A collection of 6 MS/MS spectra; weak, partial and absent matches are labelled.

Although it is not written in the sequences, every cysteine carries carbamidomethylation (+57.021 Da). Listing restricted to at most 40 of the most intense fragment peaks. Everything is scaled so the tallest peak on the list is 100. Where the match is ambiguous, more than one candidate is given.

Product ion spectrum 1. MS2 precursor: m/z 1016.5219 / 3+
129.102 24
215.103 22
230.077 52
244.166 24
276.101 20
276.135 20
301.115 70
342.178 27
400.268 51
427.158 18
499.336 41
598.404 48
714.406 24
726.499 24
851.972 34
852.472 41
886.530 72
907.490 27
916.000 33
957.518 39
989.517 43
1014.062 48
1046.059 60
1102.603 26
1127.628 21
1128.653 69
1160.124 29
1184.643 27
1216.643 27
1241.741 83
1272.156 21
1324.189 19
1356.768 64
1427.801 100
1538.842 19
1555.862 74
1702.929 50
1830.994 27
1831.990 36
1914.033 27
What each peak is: 244.166 -> y2; 400.268 -> y3; 499.336 -> y4; 598.404 -> y5; 726.499 -> y6; 886.530 -> y7; 1128.653 -> y9; 1241.741 -> y10; 1356.768 -> y11; 1427.801 -> y12; 714.406 -> y12^2+; 1555.862 -> y13; 1702.929 -> y14; 851.972 -> y14^2+; 1830.994 -> y15; 916.000 -> y15^2+; 989.517 -> y16^2+; 1046.059 -> y17^2+; 1102.603 -> y18^2+; 1216.643 -> y20^2+; 215.103 -> b2; 129.102 -> y1-H2O; 1538.842 -> y13-NH3; 907.490 -> y15-NH3^2+; 1914.033 -> y16-CH4SO; 957.518 -> y16-CH4SO^2+; 1014.062 -> y17-CH4SO^2+; 1184.643 -> y20-CH4SO^2+; 1272.156 -> y21-NH3^2+; 230.077 -> DGG internal; 276.101 -> M(ox)Q internal; 276.135 -> QF internal; 301.115 -> DGGA internal; 342.178 -> NNL internal; 852.472 -> y14^2+ M+1; 1831.990 -> y15 M+1
Hits: {"VDGGASQNNLLM(ox)QFQADLLECKVVRPK with an M+1 precursor": "99%"}

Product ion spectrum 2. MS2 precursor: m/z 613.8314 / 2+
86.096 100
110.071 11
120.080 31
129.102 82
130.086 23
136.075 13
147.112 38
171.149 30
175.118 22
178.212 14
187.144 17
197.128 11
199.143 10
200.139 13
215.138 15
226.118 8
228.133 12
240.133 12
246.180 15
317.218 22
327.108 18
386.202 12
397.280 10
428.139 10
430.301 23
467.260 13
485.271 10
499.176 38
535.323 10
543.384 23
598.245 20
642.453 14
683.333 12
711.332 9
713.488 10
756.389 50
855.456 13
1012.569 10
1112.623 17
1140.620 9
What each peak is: -
Hits: unidentified

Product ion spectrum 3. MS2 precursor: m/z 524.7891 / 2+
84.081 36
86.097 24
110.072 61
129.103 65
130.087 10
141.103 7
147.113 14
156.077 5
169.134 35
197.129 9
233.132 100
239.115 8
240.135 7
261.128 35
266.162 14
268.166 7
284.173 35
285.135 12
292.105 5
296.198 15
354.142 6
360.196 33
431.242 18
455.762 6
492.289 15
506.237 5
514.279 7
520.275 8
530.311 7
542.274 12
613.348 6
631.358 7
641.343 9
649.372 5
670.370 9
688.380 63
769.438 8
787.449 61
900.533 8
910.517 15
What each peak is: 261.128 -> b2; 360.196 -> b3; 631.358 -> b6; 787.449 -> b7; 197.129 -> b2-CH4SO; 296.198 -> b3-CH4SO; 613.348 -> b6-H2O; 769.438 -> b7-H2O; 233.132 -> a2; 84.081 -> imm K-NH3; 86.097 -> imm L/I
Hits: {"LM(ox)VLASRKN(deam)": "60%", "LM(ox)VLASRKN with an M+1 precursor": "25%"}
The extra dalton could be deamidation or an isotope peak.

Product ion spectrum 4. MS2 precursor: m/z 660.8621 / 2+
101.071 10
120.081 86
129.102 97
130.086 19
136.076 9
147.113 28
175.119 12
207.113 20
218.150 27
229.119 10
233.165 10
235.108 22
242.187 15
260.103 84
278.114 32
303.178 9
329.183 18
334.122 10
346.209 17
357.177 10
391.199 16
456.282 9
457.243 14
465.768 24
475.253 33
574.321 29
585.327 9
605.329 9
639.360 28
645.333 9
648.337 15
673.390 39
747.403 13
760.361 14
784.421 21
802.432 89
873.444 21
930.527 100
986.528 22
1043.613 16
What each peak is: 147.113 -> y1; 218.150 -> y2; 346.209 -> y3; 475.253 -> y4; 574.321 -> y5; 673.390 -> y6; 802.432 -> y7; 930.527 -> y8; 465.768 -> y8^2+; 1043.613 -> y9; 129.102 -> y1-H2O; 130.086 -> y1-NH3; 329.183 -> y3-NH3; 457.243 -> y4-H2O; 784.421 -> y7-H2O; 229.119 -> EV internal; 242.187 -> IK internal; 357.177 -> VEQ internal; 456.282 -> KEVV internal; 101.071 -> imm Q; 120.081 -> imm F
Hits: {"(ac)-SFIKEVVEQAK with an M+1 precursor": "90%"}

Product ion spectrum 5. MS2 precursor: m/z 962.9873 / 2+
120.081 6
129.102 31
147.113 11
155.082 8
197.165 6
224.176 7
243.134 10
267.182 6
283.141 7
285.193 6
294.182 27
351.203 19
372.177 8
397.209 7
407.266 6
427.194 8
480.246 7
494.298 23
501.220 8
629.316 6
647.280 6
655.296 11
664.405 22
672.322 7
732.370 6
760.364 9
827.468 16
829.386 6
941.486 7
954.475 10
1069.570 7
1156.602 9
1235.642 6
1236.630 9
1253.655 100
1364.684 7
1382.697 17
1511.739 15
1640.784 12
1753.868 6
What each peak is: -
Hits: not identified

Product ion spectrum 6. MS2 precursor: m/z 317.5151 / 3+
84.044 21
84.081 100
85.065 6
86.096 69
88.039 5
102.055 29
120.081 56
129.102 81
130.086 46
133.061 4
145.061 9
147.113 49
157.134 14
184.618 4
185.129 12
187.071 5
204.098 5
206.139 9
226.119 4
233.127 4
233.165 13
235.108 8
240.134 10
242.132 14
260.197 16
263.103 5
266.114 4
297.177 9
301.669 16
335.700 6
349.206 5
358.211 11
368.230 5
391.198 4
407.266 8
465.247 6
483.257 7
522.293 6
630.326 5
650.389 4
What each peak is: -
Hits: unassigned

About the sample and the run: The analysed material came from Borreliella burgdorferi.